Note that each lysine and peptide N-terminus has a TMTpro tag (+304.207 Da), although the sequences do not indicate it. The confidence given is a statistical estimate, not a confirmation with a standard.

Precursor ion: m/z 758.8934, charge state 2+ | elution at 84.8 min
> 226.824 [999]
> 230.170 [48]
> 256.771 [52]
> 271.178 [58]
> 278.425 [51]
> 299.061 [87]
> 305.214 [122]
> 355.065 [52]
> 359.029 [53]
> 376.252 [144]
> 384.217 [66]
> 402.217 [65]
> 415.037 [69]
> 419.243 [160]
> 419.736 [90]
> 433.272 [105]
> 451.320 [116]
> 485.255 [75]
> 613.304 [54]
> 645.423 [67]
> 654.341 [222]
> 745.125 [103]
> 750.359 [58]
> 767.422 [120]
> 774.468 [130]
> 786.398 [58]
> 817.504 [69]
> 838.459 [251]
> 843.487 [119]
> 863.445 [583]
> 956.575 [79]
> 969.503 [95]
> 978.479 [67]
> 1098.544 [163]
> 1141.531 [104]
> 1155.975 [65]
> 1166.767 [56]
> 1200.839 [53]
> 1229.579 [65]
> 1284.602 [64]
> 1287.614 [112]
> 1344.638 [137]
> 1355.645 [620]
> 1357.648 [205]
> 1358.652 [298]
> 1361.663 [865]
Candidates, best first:
1. AYDLAMEMIR (very strong, 99%)
Calculated mass: 1515.7750 Da | Precursor error: -1.8 ppm | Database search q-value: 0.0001 | Protein: Serine esterase, putative (estA, Q6MIF3) | Protein positions: 100-109 | Species: Bdellovibrio bacteriovorus | Measured neutral mass: 1515.772 Da
Marked peaks:
> 226.824 [999] "n/a"
> 230.170 [48] "n/a"
> 256.771 [52] "n/a"
> 271.178 [58] "y2-NH3"
> 278.425 [51] "n/a"
> 299.061 [87] "n/a"
> 305.214 [122] "cleaved tag"
> 355.065 [52] "n/a"
> 359.029 [53] "n/a"
> 376.252 [144] "b1"
> 384.217 [66] "n/a"
> 402.217 [65] "y3-NH3"
> 415.037 [69] "n/a"
> 419.243 [160] "y3"
> 419.736 [90] "n/a"
> 433.272 [105] "n/a"
> 451.320 [116] "n/a"
> 485.255 [75] "n/a"
> 613.304 [54] "n/a"
> 645.423 [67] "n/a"
> 654.341 [222] "b3"
> 745.125 [103] "n/a"
> 750.359 [58] "y6"
> 767.422 [120] "b4"
> 774.468 [130] "n/a"
> 786.398 [58] "n/a"
> 817.504 [69] "n/a"
> 838.459 [251] "b5"
> 843.487 [119] "n/a"
> 863.445 [583] "y7"
> 956.575 [79] "n/a"
> 969.503 [95] "b6"
> 978.479 [67] "y8"
> 1098.544 [163] "b7"
> 1141.531 [104] "y9"
> 1155.975 [65] "n/a"
> 1166.767 [56] "n/a"
> 1200.839 [53] "n/a"
> 1229.579 [65] "b8"
> 1284.602 [64] "n/a"
> 1287.614 [112] "n/a"
> 1344.638 [137] "n/a"
> 1355.645 [620] "n/a"
> 1357.648 [205] "n/a"
> 1358.652 [298] "n/a"
> 1361.663 [865] "n/a"

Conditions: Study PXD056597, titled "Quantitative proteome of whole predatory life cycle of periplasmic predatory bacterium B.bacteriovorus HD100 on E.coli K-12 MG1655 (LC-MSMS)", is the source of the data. The sample was taken from Bdellovibrio bacteriovorus HD100. The study measures the proteome of the predatory bacterium Bdellovibrio bacteriovorus HD100 across its whole predatory life cycle on Escherichia coli K-12 MG1655 prey, sampling from 15 min to 7 h after mixing, plus attack-phase predator and prey-only controls. Each biological replicate (five in total) was TMTpro 18-plex labelled with a pooled reference, then fractionated at high pH before LC-MS/MS. Conditions of this sample: strain: HD100 and K-12 MG1655; material: cell pellet; genotype: wild type; medium: Ca/HEPES buffer. The digest was prepared with trypsin. The instrument was Orbitrap Fusion Lumos.